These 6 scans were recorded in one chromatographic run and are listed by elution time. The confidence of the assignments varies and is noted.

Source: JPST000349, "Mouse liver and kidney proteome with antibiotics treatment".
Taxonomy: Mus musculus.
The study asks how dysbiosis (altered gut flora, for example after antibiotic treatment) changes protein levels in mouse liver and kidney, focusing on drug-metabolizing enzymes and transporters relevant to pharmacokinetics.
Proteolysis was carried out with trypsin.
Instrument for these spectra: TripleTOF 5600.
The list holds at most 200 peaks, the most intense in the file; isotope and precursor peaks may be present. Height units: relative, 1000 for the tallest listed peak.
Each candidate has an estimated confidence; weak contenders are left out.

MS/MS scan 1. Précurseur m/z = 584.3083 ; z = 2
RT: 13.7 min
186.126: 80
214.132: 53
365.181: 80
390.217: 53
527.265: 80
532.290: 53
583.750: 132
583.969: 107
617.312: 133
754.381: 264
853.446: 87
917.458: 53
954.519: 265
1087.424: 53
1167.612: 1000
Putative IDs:
* NVTVHVQGGEK [high, 85%]
* something unlisted [very low, 15%]
Peaks accounted for: 1167.612 is precursor, 954.519 is y9, 754.381 is y7, 853.446 is y8, 186.126 is a2

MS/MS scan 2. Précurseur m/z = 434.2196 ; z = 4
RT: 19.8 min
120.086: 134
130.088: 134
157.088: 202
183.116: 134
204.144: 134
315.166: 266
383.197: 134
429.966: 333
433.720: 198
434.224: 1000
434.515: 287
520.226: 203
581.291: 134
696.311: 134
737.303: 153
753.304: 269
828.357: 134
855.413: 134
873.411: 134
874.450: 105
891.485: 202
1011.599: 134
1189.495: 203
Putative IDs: no peptide assigned

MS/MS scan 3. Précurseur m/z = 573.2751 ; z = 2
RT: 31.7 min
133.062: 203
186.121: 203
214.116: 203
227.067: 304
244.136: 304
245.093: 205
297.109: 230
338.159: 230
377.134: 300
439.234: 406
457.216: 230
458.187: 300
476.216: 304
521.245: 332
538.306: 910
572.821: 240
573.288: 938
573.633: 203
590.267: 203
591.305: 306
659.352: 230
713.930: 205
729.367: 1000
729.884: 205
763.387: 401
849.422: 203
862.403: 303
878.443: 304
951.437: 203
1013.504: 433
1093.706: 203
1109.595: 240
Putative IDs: no peptide assigned

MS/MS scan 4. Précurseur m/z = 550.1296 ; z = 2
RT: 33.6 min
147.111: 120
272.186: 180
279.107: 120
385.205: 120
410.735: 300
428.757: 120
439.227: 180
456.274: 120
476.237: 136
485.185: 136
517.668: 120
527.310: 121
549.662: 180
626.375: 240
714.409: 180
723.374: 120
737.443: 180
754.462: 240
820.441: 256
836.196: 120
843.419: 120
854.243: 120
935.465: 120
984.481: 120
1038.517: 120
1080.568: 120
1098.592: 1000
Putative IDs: no confident match

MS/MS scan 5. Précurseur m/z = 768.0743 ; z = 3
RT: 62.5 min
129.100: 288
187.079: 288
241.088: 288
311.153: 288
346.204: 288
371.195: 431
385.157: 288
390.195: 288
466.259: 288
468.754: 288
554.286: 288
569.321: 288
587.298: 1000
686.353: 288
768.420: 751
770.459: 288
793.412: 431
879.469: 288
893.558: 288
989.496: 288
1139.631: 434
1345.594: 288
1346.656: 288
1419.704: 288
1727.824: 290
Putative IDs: no peptide assigned

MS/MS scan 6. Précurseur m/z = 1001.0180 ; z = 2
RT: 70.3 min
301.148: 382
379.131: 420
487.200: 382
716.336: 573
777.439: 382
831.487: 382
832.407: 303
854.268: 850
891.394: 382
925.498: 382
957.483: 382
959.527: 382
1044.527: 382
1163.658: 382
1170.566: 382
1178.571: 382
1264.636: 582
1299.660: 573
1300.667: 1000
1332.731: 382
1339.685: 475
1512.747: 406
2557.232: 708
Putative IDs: unassigned